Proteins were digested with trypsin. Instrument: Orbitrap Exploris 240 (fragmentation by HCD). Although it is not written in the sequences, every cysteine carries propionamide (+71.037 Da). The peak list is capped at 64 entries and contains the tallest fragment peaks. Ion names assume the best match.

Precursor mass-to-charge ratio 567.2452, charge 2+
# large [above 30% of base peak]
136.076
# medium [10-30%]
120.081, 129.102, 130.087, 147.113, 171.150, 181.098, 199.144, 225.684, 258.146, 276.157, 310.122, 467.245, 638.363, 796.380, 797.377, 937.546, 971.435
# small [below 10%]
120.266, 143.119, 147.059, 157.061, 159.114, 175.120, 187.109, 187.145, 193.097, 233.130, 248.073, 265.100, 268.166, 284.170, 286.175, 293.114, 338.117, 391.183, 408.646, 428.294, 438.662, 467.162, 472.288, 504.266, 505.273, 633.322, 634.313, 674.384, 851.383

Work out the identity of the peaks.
{"147.113": "y1", "276.157": "y2", "391.183": "y3", "504.266": "y4", "633.322": "y5", "796.380": "y6", "338.117": "b2", "129.102": "y1-H2O", "130.087": "y1-NH3", "258.146": "y2-H2O", "310.122": "a2", "293.114": "int YE", "467.162": "int CYE", "136.076": "Y immonium"}

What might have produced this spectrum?
YCYELDEK
Reliability: almost certain

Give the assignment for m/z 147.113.
m/z 147.113, ion y1, the last residue (K), charge 1+.

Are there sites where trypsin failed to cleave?
It has none.

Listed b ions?
b2.

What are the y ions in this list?
y1, y2, y3, y4, y5 and y6.